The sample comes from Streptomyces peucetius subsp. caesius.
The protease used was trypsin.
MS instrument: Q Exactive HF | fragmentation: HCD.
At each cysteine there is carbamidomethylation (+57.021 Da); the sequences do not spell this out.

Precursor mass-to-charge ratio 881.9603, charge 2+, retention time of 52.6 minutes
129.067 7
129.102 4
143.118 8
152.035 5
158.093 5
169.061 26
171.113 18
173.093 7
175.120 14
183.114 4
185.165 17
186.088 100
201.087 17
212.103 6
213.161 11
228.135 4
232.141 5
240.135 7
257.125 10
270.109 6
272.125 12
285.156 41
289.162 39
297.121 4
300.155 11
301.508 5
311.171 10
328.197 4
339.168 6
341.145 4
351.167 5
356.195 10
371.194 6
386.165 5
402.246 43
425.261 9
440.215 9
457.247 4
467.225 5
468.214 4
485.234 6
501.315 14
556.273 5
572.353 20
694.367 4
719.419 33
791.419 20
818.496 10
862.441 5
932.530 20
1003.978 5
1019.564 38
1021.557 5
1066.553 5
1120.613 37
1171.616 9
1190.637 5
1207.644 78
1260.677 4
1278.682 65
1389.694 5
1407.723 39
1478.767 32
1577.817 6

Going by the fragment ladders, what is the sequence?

The neutral mass of the precursor (m/z 881.9603, 2+) is 1761.906 Da.

y series read C-terminus first; origin at water plus a proton (19.018):
y1 175.120: +156.102 = R
y2 232.141: +57.021 = G
y3 289.162: +57.021 = G
y4 402.246: +113.084 = L/I
y5 501.315: +99.069 = V
y6 572.353: +71.038 = A
y7 719.419: +147.066 = F
y8 818.496: +99.077 = V
y9 932.530: +114.034 = N
y10 1019.564: +87.034 = S
y11 1120.613: +101.049 = T
y12 1207.644: +87.031 = S
y13 1278.682: +71.038 = A
y14 1407.723: +129.041 = E
y15 1478.767: +71.044 = A
y16 1577.817: +99.050 = V
Remaining mass between the last y ion and MH+: 185.10 = a gap (could be A + N, or G + Q, in either order)

b-ion series, N-terminus onward, starting at 1.007 (a proton):
b2 186.088: +185.081 = a gap (could be A + N, or G + Q, in either order)
b3 285.156: +99.068 = V
b4 356.195: +71.039 = A
b5 485.234: +129.039 = E
b6 556.273: +71.039 = A

What the steps support is [185.081]VAEASTSNVFAVLGGR; they leave the rest open. Each L may be isoleucine.

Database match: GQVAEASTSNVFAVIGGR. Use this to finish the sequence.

185.081 Da is GQ, whose residues add up to 185.080.
The whole peptide comes to 1761.901 Da, against 1761.906 measured.

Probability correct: 0.99
Fragment matches: 143.12 is int VA-CO, 158.09 is a2, 169.06 is b2-NH3, 171.11 is int VA, 173.09 is int AE-CO, 175.12 is y1, 185.17 is int VI-CO, 186.09 is b2, 201.09 is int AE, 213.16 is int VI, 228.14 is int QV, 232.14 is y2, 272.13 is int AEA, 285.16 is b3, 289.16 is y3, 300.16 is int VAE, 328.20 is a4, 339.17 is b4-NH3, 356.20 is b4, 371.19 is int VAEA, 402.25 is y4, 467.23 is b5-H2O, 468.21 is b5-NH3, 485.23 is b5, 501.32 is y5, 556.27 is b6, 572.35 is y6, 719.42 is y7, 818.50 is y8, 932.53 is y9, 1019.56 is y10, 1120.61 is y11, 1207.64 is y12, 1260.68 is y13-H2O, 1278.68 is y13, 1407.72 is y14, 1478.77 is y15, 1577.82 is y16